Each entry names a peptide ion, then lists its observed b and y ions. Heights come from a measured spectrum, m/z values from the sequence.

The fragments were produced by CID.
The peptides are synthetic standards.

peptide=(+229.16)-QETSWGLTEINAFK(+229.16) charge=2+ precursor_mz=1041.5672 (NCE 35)
358.23  230 <b1>
376.28  577 <y1>
487.27  461 <b2>
523.34  423 <y2>
588.32  461 <b3>
594.38  423 <y3>
611.36  38 <y9^2+>
675.35  615 <b4>
708.42  768 <y4>
747.91  38 <y11^2+>
821.51  692 <y5>
861.43  500 <b5>
918.45  730 <b6>
950.55  999 <y6>
1031.54  269 <b7>
1051.60  461 <y7>
1132.58  307 <b8>
1164.68  269 <y8>
1221.70  922 <y9>
1261.63  461 <b9>
1374.71  346 <b10>
1407.78  346 <y10>
1488.75  269 <b11>
1494.82  269 <y11>
1559.79  307 <b12>
1595.86  307 <y12>
1706.86  269 <b13>
1724.91  230 <y13>

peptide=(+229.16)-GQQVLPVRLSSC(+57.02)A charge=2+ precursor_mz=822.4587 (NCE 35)
250.09  20 <y2>
287.19  60 <b1>
337.12  30 <y3>
415.25  140 <b2>
424.15  10 <y4>
537.23  20 <y5>
543.31  410 <b3>
554.35  200 <b8^2+>
610.89  40 <b9^2+>
615.34  50 <y11^2+>
642.38  679 <b4>
654.40  100 <b10^2+>
693.33  120 <y6>
697.92  90 <b11^2+>
755.46  999 <b5>
777.93  140 <b12^2+>
792.40  30 <y7>
852.51  30 <b6>
889.46  859 <y8>
951.58  130 <b7>
1002.54  450 <y9>
1101.61  230 <y10>
1107.68  20 <b8>
1220.77  10 <b9>
1229.67  140 <y11>
1307.80  20 <b10>
1357.73  50 <y12>
1394.83  20 <b11>

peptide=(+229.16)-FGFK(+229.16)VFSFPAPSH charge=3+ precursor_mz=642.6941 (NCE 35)
340.16  110 <y3>
469.80  30 <b4^2+>
508.25  50 <y5>
519.33  50 <b5^2+>
592.87  80 <b6^2+>
636.38  50 <b7^2+>
709.92  380 <b8^2+>
758.44  80 <b9^2+>
775.42  10 <y12^2+>
793.96  999 <b10^2+>
842.49  20 <b11^2+>
886.00  430 <b12^2+>

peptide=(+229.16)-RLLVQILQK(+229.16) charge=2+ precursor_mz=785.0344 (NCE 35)
365.75  40 <y4^2+>
376.28  999 <y1>
386.27  405 <b1>
420.29  27 <b5^2+>
476.83  54 <b6^2+>
499.36  108 <b2>
504.33  500 <y2>
533.37  108 <b7^2+>
597.40  310 <b8^2+>
612.44  175 <b3>
617.42  716 <y3>
711.51  513 <b4>
730.50  891 <y4>
839.57  364 <b5>
858.56  419 <y5>
952.65  324 <b6>
957.63  310 <y6>
1065.73  580 <b7>
1070.71  297 <y7>
1183.80  661 <y8>
1193.79  756 <b8>

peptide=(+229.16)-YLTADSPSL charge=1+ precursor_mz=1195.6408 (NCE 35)
393.23  60 <b1>
506.32  100 <b2>
589.28  20 <y6>
607.37  110 <b3>
678.40  90 <b4>
793.43  999 <b5>
803.41  10 <y8>
880.46  500 <b6>
977.51  30 <b7>
1064.55  90 <b8>

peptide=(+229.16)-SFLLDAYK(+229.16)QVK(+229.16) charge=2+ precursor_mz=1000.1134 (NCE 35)
317.20  30 <b1>
376.28  240 <y1>
464.27  130 <b2>
475.34  60 <y2>
562.37  30 <y5^2+>
577.35  230 <b3>
597.88  839 <y6^2+>
603.40  150 <y3>
655.40  40 <y7^2+>
690.44  180 <b4>
698.92  120 <b8^2+>
711.94  20 <y8^2+>
762.94  90 <b9^2+>
768.48  50 <y9^2+>
805.47  999 <b5>
812.48  230 <b10^2+>
842.02  150 <y10^2+>
876.50  170 <b6>
960.66  190 <y4>
1039.57  110 <b7>
1123.72  160 <y5>
1194.76  909 <y6>
1309.79  320 <y7>
1396.82  180 <b8>
1422.87  140 <y8>
1524.88  150 <b9>
1535.96  90 <y9>
1623.95  290 <b10>
1683.02  70 <y10>

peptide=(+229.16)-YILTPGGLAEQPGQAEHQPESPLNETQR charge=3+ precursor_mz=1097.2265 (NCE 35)
393.23  90 <b1>
404.23  30 <y3>
472.74  20 <y8^2+>
506.32  130 <b2>
533.27  20 <y4>
619.40  200 <b3>
647.31  40 <y5>
718.35  40 <y12^2+>
720.45  370 <b4>
760.39  20 <y6>
782.87  10 <y13^2+>
818.39  40 <y14^2+>
857.45  170 <y7>
874.52  30 <b6>
910.93  20 <y16^2+>
931.55  60 <b7>
944.48  180 <y8>
959.46  410 <y17^2+>
996.52  240 <b17^2+>
1023.49  60 <y18^2+>
1044.63  140 <b8>
1060.55  799 <b18^2+>
1073.52  40 <y9>
1115.67  80 <b9>
1123.53  30 <y20^2+>
1170.57  999 <y10>
1173.60  140 <b20^2+>
1208.58  70 <y22^2+>
1217.12  70 <b21^2+>
1237.09  20 <y23^2+>
1244.71  170 <b10>
1285.62  320 <y24^2+>
1298.63  130 <y11>
1322.18  20 <b23^2+>
1336.14  100 <y25^2+>
1372.77  330 <b11>
1379.21  40 <b24^2+>
1392.68  150 <y26^2+>
1435.69  100 <y12>
1443.73  70 <b25^2+>
1449.22  40 <y27^2+>
1494.25  10 <b26^2+>
1526.84  10 <b13>
1558.28  70 <b27^2+>
1564.73  30 <y13>
1635.77  30 <y14>
1654.90  40 <b14>
1725.94  30 <b15>
1854.98  60 <b16>
1917.90  50 <y17>
1992.04  10 <b17>

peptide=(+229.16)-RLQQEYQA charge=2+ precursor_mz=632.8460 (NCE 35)
218.11  10 <y2>
378.24  40 <b4^2+>
381.18  20 <y3>
386.27  40 <b1>
442.76  380 <b5^2+>
499.36  30 <b2>
510.22  80 <y4>
524.29  280 <b6^2+>
588.32  999 <b7^2+>
627.41  10 <b3>
755.47  50 <b4>
884.52  140 <b5>
1047.58  170 <b6>

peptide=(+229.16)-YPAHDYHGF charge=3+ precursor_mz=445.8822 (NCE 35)
166.09  229 <y1>
223.11  418 <y2>
349.69  432 <b4^2+>
360.17  94 <y3>
388.16  715 <y6^2+>
393.23  378 <b1>
407.21  742 <b5^2+>
423.68  27 <y7^2+>
472.21  54 <y8^2+>
488.74  243 <b6^2+>
490.29  40 <b2>
523.23  148 <y4>
557.27  621 <b7^2+>
561.32  999 <b3>
585.78  864 <b8^2+>
638.26  607 <y5>
698.38  27 <b4>
775.32  162 <y6>
813.41  81 <b5>
846.35  13 <y7>
943.41  13 <y8>
976.47  148 <b6>

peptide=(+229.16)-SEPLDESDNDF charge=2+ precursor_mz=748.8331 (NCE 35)
281.11  40 <y2>
317.20  90 <b1>
395.16  50 <y3>
446.24  719 <b2>
510.18  90 <y4>
543.30  140 <b3>
597.22  380 <y5>
656.38  759 <b4>
726.26  390 <y6>
771.41  410 <b5>
841.28  230 <y7>
900.45  999 <b6>
954.37  70 <y8>
987.48  260 <b7>
1051.42  320 <y9>
1102.51  110 <b8>
1180.46  30 <y10>
1216.55  110 <b9>
1331.58  70 <b10>

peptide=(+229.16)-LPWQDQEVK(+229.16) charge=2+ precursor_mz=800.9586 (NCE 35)
343.25  380 <b1>
376.28  320 <y1>
440.31  10 <b2>
475.34  190 <y2>
581.31  10 <y7^2+>
604.39  80 <y3>
626.39  30 <b3>
629.84  170 <y8^2+>
732.45  430 <y4>
754.44  70 <b4>
847.47  170 <y5>
869.47  440 <b5>
975.53  120 <y6>
997.53  30 <b6>
1126.57  130 <b7>
1161.61  40 <y7>
1225.64  170 <b8>
1258.66  999 <y8>

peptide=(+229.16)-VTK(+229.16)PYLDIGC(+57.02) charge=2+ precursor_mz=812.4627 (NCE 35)
329.24  20 <b1>
524.33  40 <b5^2+>
580.88  70 <b6^2+>
638.39  999 <b7^2+>
694.93  260 <b8^2+>
723.44  200 <b9^2+>
787.54  60 <b3>
837.38  40 <y7>
1160.74  10 <b6>
1194.64  10 <y8>
1275.77  20 <b7>
1295.69  30 <y9>